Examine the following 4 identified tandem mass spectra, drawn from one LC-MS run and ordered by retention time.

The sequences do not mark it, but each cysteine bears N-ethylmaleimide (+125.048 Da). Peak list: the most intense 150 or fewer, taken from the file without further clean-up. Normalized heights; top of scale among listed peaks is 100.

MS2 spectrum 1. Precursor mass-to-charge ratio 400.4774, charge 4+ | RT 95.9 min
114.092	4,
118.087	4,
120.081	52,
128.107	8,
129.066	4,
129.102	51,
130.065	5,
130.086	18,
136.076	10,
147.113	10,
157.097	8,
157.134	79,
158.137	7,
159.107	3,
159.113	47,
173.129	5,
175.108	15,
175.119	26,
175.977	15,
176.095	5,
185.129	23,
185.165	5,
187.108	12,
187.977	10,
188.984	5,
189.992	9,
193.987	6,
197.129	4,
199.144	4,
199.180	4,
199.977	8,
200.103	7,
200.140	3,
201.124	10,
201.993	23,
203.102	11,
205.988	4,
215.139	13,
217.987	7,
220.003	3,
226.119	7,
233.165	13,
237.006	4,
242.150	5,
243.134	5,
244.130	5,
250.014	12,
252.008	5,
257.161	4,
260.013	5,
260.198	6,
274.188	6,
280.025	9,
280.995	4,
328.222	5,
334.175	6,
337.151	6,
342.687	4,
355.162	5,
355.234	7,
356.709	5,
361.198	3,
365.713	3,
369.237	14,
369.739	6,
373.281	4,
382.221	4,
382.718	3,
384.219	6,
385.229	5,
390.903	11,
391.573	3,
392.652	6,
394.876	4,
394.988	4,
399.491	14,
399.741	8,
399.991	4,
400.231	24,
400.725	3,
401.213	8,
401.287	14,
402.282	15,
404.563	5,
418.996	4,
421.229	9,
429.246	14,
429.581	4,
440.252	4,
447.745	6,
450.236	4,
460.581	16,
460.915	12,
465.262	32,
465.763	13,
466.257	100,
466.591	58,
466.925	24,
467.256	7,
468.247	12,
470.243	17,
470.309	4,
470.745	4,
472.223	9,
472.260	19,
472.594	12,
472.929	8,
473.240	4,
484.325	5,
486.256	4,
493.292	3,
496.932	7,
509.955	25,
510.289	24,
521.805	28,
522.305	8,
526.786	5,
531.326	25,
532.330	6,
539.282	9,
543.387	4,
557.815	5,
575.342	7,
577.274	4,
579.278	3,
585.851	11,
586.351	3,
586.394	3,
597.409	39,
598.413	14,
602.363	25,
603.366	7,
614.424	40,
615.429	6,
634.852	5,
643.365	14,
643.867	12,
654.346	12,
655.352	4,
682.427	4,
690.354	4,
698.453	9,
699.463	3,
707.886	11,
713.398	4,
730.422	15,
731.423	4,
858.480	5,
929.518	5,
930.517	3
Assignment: ALEDKIAQQAEKVR
Reliability: secure
Also possible: -
Precursor error: +1.1 ppm | Matched intensity: 33% | Taxon: Drosophila melanogaster | Precursor neutral mass: 1597.880 Da
Identified fragments: 157.13 -> a_2; 158.14 -> a_2 13C; 175.12 -> y_1; 185.13 -> b_2; 257.16 -> y_2-NH3; 274.19 -> y_2; 356.71 -> y_6-H2O++; 365.71 -> y_6++; 382.72 -> y_13++++; 390.90 -> y_10+++; 402.28 -> y_3; 421.23 -> y_7-NH3++; 429.25 -> y_11+++; 429.58 -> y_11+++ 13C; 465.26 -> y_8++; 465.76 -> y_8++ 13C; 472.26 -> y_12+++; 472.59 -> y_12+++ 13C; 472.93 -> y_12+++ 13C2; 486.26 -> int. LEDK; 509.96 -> y_13+++; 510.29 -> y_13+++ 13C; 521.81 -> y_9++; 522.31 -> y_9++ 13C; 531.33 -> y_4; 532.33 -> y_4 13C; 539.28 -> b_5-H2O; 585.85 -> y_10++; 586.35 -> y_10++ 13C; 602.36 -> y_5; 603.37 -> y_5 13C; 634.85 -> y_11-NH3++; 643.37 -> y_11++; 643.87 -> y_11++ 13C; 654.35 -> b_12-H2O++; 707.89 -> y_12++; 713.40 -> y_6-NH3; 730.42 -> y_6; 731.42 -> y_6 13C; 858.48 -> y_7; 929.52 -> y_8; 930.52 -> y_8 13C

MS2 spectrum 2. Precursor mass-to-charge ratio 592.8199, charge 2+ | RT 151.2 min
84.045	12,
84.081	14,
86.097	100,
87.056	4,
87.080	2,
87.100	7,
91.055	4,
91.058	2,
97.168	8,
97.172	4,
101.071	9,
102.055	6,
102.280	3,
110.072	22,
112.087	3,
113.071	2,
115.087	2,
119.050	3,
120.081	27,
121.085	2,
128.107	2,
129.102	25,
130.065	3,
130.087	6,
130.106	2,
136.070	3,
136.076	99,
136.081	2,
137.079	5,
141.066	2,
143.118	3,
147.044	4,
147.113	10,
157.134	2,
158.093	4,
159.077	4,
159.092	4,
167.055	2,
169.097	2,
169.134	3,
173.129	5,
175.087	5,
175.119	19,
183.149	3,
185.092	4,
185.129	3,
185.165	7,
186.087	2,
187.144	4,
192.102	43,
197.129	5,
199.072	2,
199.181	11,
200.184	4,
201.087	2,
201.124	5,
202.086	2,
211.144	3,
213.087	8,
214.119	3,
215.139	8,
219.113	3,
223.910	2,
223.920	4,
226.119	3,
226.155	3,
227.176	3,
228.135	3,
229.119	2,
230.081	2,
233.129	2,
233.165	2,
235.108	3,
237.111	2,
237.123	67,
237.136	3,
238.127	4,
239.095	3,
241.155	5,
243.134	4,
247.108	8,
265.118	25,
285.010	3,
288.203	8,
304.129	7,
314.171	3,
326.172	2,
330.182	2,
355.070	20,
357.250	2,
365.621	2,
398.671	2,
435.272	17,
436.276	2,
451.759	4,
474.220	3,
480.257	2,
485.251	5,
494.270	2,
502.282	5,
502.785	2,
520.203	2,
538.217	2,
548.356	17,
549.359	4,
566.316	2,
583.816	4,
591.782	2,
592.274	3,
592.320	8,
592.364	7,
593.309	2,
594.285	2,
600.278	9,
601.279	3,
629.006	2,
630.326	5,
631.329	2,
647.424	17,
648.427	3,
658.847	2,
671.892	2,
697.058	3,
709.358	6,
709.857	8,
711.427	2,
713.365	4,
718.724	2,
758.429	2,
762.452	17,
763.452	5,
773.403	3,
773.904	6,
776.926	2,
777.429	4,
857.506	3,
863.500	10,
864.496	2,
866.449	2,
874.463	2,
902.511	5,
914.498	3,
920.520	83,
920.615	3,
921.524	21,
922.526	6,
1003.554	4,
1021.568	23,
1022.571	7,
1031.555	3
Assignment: YTGTDVLFLR
Reliability: secure
Also possible: -
Precursor error: +1.3 ppm | Matched intensity: 56% | Taxon: Drosophila melanogaster | Precursor neutral mass: 1183.625 Da
Identified fragments: 86.10 -> immonium L/I; 87.10 -> immonium L/I 13C; 112.09 -> immonium R-NH3; 120.08 -> immonium F; 121.09 -> immonium F 13C; 136.08 -> immonium Y; 137.08 -> immonium Y 13C; 141.07 -> int. TG-H2O; 158.09 -> y_1-NH3; 159.08 -> int. TG; 175.12 -> y_1; 237.12 -> a_2; 238.13 -> a_2 13C; 247.11 -> b_2-H2O; 265.12 -> b_2; 288.20 -> y_2; 304.13 -> b_3-H2O; 435.27 -> y_3; 436.28 -> y_3 13C; 451.76 -> y_8-H2O++; 502.28 -> y_9-H2O++; 502.79 -> y_9-H2O++ 13C; 520.20 -> b_5-H2O; 538.22 -> b_5; 548.36 -> y_4; 549.36 -> y_4 13C; 583.82 -> precursor-H2O++; 647.42 -> y_5; 648.43 -> y_5 13C; 762.45 -> y_6; 763.45 -> y_6 13C; 863.50 -> y_7; 864.50 -> y_7 13C; 902.51 -> y_8-H2O; 920.52 -> y_8; 921.52 -> y_8 13C; 922.53 -> y_8 13C2; 1003.55 -> y_9-H2O; 1021.57 -> y_9; 1022.57 -> y_9 13C

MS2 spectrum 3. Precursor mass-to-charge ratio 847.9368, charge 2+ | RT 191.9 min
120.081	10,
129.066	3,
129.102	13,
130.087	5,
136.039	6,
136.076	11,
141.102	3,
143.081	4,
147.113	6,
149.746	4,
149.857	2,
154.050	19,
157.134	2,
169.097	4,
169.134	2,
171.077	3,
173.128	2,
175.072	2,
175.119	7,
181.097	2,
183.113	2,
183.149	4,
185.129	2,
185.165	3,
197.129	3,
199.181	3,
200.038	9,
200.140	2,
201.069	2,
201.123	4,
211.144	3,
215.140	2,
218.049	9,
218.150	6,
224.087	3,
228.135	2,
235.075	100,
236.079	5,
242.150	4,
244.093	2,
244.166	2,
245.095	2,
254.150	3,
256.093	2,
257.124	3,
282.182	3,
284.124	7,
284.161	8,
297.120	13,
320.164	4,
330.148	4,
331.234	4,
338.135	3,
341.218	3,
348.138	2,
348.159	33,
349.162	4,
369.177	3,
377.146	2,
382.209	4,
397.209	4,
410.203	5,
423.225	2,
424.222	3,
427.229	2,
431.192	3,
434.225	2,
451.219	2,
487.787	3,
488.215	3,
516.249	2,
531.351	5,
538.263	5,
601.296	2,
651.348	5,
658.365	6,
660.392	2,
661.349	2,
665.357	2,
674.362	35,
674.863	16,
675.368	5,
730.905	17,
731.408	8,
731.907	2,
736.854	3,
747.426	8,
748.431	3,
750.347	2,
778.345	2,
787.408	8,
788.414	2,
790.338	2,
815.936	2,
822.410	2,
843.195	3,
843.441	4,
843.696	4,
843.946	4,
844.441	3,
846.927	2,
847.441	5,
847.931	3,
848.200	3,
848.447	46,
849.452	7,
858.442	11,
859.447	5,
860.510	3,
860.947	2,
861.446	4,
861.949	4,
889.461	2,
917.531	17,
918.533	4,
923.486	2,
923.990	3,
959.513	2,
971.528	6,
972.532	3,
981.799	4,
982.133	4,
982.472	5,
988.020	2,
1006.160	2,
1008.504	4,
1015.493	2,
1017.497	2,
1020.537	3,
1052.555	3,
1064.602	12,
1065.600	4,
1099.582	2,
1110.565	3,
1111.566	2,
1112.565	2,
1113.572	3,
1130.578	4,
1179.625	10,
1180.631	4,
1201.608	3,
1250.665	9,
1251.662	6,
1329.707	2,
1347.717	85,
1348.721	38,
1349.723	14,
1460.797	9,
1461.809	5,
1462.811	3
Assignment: SM[Oxidation]LPADFGLSESLLAK
Reliability: secure
Also possible: -
Precursor error: -0.4 ppm | Matched intensity: 61% | Precursor neutral mass: 1693.859 Da
Identified fragments: 120.08 -> immonium F; 129.10 -> y_1-H2O; 130.09 -> y_1-NH3; 141.10 -> int. PA-CO; 147.11 -> y_1; 157.13 -> int. LA-CO; 169.10 -> int. PA; 171.08 -> b_2-CH4SO; 183.15 -> int. LP-CO; 185.13 -> int. LA; 200.14 -> y_2-H2O; 201.12 -> y_2-NH3; 211.14 -> int. LP; 218.15 -> y_2; 235.08 -> b_2; 236.08 -> b_2 13C; 282.18 -> int. LPA; 284.12 -> int. PAD; 284.16 -> b_3-CH4SO; 320.16 -> a_3; 330.15 -> b_3-H2O; 331.23 -> y_3; 348.16 -> b_3; 349.16 -> b_3 13C; 397.21 -> int. LPAD; 431.19 -> int. PADF; 488.22 -> int. PADFG; 516.25 -> b_5; 531.35 -> y_5; 601.30 -> int. PADFGL; 660.39 -> y_6; 665.36 -> y_13-H2O++; 674.36 -> y_13++; 674.86 -> y_13++ 13C; 675.37 -> y_13++ 13C2; 730.91 -> y_14++; 731.41 -> y_14++ 13C; 731.91 -> y_14++ 13C2; 747.43 -> y_7; 748.43 -> y_7 13C; 750.35 -> a_7; 778.35 -> b_7; 815.94 -> precursor-CH4SO++; 860.51 -> y_8; 917.53 -> y_9; 918.53 -> y_9 13C; 1064.60 -> y_10; 1065.60 -> y_10 13C; 1179.63 -> y_11; 1180.63 -> y_11 13C; 1250.67 -> y_12; 1251.66 -> y_12 13C; 1329.71 -> y_13-H2O; 1347.72 -> y_13; 1348.72 -> y_13 13C; 1349.72 -> y_13 13C2; 1460.80 -> y_14; 1461.81 -> y_14 13C; 1462.81 -> y_14 13C2

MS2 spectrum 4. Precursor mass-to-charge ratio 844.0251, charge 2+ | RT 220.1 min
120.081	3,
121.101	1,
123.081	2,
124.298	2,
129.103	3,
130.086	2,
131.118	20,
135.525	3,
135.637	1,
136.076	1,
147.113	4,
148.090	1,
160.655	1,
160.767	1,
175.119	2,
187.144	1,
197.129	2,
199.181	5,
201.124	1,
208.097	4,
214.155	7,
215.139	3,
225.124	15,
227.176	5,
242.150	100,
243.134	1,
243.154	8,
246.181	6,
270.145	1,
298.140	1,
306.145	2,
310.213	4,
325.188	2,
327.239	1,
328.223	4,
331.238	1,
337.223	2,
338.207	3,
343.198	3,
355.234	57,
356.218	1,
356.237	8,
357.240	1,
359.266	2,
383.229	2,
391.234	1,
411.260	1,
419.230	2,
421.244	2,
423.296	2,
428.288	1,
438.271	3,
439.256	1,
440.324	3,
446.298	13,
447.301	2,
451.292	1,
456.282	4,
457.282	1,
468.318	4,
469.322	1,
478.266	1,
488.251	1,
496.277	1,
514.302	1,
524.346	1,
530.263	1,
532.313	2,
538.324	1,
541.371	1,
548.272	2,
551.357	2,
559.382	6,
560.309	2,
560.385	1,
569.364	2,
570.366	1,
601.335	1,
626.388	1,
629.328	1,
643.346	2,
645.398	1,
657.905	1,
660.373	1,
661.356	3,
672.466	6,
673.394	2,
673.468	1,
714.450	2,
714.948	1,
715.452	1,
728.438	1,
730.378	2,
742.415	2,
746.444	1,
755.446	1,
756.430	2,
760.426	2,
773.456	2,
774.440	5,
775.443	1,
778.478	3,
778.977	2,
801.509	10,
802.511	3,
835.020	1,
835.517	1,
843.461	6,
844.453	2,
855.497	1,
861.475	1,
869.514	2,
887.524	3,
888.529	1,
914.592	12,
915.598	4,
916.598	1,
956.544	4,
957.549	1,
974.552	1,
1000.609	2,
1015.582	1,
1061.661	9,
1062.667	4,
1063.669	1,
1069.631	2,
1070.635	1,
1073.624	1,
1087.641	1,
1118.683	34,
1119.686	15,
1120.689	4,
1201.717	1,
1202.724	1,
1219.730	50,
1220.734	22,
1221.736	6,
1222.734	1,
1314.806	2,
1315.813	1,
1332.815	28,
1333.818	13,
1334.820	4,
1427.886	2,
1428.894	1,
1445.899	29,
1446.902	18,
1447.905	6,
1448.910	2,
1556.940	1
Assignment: LQLLTGFIELLSIVK
Reliability: secure
Also possible: -
Precursor error: +1.5 ppm | Matched intensity: 82% | Taxon: Drosophila melanogaster | Precursor neutral mass: 1686.036 Da
Identified fragments: 120.08 -> immonium F; 129.10 -> y_1-H2O; 130.09 -> y_1-NH3; 147.11 -> y_1; 187.14 -> int. LT-CO; 197.13 -> int. LT-H2O; 199.18 -> int. LL-CO; 201.12 -> int. LS; 214.16 -> a_2; 215.14 -> int. LT; 225.12 -> b_2-NH3; 227.18 -> int. LL; 242.15 -> b_2; 243.13 -> int. IE; 243.15 -> b_2 13C; 246.18 -> y_2; 306.15 -> int. TGF; 310.21 -> int. LLT-H2O; 327.24 -> a_3; 328.22 -> int. LLT; 337.22 -> b_3-H2O; 338.21 -> b_3-NH3; 355.23 -> b_3; 356.22 -> int. IEL; 356.24 -> b_3 13C; 357.24 -> b_3 13C2; 359.27 -> y_3; 419.23 -> int. LTGF; 428.29 -> y_4-H2O; 440.32 -> a_4; 446.30 -> y_4; 447.30 -> y_4 13C; 451.29 -> b_4-NH3; 456.28 -> int. QLLT; 457.28 -> int. QLLT 13C; 468.32 -> b_4; 469.32 -> b_4 13C; 541.37 -> y_5-H2O; 551.36 -> b_5-H2O; 559.38 -> y_5; 560.39 -> y_5 13C; 569.36 -> b_5; 570.37 -> b_5 13C; 626.39 -> b_6; 657.91 -> y_12-H2O++; 672.47 -> y_6; 673.47 -> y_6 13C; 714.45 -> y_13-H2O++; 714.95 -> y_13-H2O++ 13C; 715.45 -> y_13-H2O++ 13C2; 755.45 -> b_7-H2O; 756.43 -> b_7-NH3; 773.46 -> b_7; 778.48 -> y_14-H2O++; 778.98 -> y_14-H2O++ 13C; 801.51 -> y_7; 802.51 -> y_7 13C; 835.02 -> precursor-H2O++; 835.52 -> precursor-H2O++ 13C; 869.51 -> b_8-NH3; 914.59 -> y_8; 915.60 -> y_8 13C; 916.60 -> y_8 13C2; 1015.58 -> b_9; 1061.66 -> y_9; 1062.67 -> y_9 13C; 1063.67 -> y_9 13C2; 1118.68 -> y_10; 1119.69 -> y_10 13C; 1120.69 -> y_10 13C2; 1201.72 -> y_11-H2O; 1202.72 -> y_11-H2O 13C; 1219.73 -> y_11; 1220.73 -> y_11 13C; 1221.74 -> y_11 13C2; 1222.73 -> y_11 13C3; 1314.81 -> y_12-H2O; 1315.81 -> y_12-H2O 13C; 1332.82 -> y_12; 1333.82 -> y_12 13C; 1334.82 -> y_12 13C2; 1427.89 -> y_13-H2O; 1428.89 -> y_13-H2O 13C; 1445.90 -> y_13; 1446.90 -> y_13 13C; 1447.91 -> y_13 13C2; 1448.91 -> y_13 13C3; 1556.94 -> y_14-NH3

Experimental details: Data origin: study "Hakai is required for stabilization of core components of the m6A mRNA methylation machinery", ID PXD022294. Source species: Drosophila melanogaster. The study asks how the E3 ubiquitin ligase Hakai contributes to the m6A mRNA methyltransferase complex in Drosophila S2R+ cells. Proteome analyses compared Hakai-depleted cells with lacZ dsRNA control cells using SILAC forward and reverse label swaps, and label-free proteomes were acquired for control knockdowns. Experimental condition: strain: S2R+; material: cells; genotype: control knockdown (lacZ dsRNA). Digested with trypsin. Tandem mass spectra were obtained on Q Exactive Plus by means of HCD fragmentation.